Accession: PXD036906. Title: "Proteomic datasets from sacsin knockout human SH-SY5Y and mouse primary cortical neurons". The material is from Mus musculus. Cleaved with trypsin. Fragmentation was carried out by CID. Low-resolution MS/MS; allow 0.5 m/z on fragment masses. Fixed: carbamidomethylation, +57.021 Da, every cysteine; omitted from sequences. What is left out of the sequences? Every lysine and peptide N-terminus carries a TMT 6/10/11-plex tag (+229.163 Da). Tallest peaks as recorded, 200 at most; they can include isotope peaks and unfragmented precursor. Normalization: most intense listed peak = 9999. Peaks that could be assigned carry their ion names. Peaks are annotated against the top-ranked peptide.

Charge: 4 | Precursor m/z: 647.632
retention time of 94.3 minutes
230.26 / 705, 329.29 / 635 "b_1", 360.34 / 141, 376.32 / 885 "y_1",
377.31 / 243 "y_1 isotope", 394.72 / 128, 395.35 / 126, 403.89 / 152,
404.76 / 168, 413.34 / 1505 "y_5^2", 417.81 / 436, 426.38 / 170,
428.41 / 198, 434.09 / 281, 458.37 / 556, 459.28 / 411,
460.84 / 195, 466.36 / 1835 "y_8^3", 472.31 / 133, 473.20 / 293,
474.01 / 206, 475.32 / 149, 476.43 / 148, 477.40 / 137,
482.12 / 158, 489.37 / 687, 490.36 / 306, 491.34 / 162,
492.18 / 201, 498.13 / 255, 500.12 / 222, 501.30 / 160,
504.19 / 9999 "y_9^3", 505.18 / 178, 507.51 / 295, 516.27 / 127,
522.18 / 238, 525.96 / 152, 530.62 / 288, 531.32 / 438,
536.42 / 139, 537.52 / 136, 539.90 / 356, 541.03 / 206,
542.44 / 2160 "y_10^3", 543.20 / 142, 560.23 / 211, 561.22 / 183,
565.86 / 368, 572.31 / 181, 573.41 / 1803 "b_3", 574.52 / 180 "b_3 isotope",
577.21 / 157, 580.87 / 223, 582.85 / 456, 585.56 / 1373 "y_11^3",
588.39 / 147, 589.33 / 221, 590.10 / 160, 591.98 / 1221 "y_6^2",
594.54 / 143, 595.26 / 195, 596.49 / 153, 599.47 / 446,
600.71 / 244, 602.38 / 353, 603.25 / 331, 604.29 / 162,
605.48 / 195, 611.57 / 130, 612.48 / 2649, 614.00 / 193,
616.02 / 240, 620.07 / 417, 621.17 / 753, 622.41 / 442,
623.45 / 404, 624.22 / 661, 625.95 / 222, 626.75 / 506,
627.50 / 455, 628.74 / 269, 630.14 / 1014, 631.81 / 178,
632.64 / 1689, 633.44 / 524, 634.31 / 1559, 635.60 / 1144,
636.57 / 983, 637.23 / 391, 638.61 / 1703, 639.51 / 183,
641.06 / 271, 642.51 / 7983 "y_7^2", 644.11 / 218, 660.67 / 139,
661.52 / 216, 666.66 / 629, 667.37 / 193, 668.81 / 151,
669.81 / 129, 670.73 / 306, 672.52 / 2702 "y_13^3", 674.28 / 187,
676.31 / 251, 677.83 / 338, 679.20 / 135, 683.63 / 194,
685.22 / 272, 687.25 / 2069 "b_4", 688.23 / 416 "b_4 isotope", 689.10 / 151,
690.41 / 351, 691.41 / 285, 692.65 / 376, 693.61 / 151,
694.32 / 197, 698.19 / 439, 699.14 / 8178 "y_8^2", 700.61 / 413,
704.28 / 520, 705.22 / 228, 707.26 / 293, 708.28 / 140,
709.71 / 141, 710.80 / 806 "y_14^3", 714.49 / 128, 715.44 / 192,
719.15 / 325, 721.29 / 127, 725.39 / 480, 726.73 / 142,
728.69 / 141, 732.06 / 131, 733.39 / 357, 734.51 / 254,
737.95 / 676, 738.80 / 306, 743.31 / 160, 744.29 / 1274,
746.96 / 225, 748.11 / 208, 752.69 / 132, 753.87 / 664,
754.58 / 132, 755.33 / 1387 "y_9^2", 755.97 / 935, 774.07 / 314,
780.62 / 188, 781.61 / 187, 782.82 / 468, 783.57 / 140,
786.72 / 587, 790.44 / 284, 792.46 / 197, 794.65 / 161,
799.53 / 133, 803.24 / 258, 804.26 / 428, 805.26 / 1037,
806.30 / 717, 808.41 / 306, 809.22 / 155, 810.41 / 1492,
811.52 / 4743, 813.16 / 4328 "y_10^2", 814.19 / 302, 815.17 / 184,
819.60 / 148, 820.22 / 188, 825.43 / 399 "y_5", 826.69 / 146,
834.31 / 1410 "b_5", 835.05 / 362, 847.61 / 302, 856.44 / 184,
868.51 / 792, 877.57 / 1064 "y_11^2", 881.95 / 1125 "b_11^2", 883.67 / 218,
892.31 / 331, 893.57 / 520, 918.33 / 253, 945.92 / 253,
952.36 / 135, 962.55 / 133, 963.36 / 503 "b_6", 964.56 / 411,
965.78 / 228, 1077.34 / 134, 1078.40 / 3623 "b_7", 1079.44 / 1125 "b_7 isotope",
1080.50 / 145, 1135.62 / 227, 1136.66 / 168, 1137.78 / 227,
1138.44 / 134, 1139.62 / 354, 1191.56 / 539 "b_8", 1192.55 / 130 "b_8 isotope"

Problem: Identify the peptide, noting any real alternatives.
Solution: VEDNFEDIITKPPVRK, probability 0.99

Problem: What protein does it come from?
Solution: Cytoplasmic dynein 1 light intermediate chain 1 (Dync1li1, Q8R1Q8), residues 345 to 360.

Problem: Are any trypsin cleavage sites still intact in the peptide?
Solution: missed=1; after R15.